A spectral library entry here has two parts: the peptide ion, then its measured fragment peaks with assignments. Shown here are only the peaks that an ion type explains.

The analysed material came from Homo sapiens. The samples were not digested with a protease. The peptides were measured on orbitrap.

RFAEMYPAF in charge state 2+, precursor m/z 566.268
112.087: 2 [imm. R-NH3], 120.081: 34 [imm. F], 136.076: 45 [imm. Y], 141.102: 19 [internal PA-CO], 166.086: 20 [y1],
169.097: 22 [internal PA], 237.123: 7 [y2], 287.151: 2 [b2-NH3], 334.176: 12 [y3], 476.261: 4 [a4],
487.229: 7 [b4-NH3], 504.256: 29 [b4], 607.302: 18 [a5], 617.286: 2 [b5-H2O], 618.271: 3 [b5-NH3],
635.296: 56 [b5], 770.365: 100 [a6], 781.333: 2 [b6-NH3], 798.360: 57 [b6], 895.415: 3 [b7],
938.455: 29 [a8], 966.452: 3 [b8]
Estimated probability: 99%

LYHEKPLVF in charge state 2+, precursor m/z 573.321
110.071: 100 [imm. H], 120.081: 20 [imm. F], 136.076: 19 [imm. Y], 166.086: 8 [y1], 249.160: 6 [a2],
265.155: 3 [y2], 395.204: 3 [internal HEK], 414.213: 4 [b3], 435.248: 2 [y7²⁺], 543.256: 3 [b4],
671.348: 3 [b5]
Estimated probability: 98%